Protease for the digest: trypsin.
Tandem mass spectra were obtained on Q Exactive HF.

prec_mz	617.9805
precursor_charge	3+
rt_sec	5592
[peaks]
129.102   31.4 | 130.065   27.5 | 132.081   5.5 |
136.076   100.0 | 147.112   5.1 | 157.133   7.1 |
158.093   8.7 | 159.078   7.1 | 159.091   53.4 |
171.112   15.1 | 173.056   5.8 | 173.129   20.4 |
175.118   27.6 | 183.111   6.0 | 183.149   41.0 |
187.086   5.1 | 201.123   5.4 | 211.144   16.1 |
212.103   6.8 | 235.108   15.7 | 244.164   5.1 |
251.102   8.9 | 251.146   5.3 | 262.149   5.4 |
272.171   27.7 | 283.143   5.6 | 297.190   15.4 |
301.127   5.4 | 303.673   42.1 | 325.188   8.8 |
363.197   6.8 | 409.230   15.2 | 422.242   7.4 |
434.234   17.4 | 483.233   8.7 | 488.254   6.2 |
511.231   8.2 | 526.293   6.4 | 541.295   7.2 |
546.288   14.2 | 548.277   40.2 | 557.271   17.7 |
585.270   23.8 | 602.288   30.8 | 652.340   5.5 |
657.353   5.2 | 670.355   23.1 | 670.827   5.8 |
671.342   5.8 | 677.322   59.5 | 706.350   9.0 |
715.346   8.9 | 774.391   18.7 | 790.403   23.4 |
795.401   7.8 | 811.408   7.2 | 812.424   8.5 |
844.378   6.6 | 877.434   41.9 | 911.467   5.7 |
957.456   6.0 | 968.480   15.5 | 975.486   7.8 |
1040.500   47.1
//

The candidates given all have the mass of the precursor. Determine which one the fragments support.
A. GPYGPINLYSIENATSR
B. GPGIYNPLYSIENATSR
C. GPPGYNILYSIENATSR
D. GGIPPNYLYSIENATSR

Option B. Number of matched b and y ions: 11 for A, 15 for B, 11 for C and 13 for D.

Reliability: very strong, 99%
Interpreted peaks:
immonium Y 136.076
y1-NH3 158.093
int. GI 171.112
int. SI-CO 173.129
y1 175.118
int. SI-H2O 183.111
int. PL-CO 183.149
int. SI 201.123
int. PL 211.144
b3 212.103
int. YS 251.102
y2 262.149
a4 297.190
b4 325.188
y3 363.197
y4 434.234
b5 488.254
y5 548.277
b6-NH3 585.270
b6 602.288
y6 677.322
y7 790.403
b8-NH3 795.401
b8 812.424
y8 877.434
b9 975.486
y9 1040.500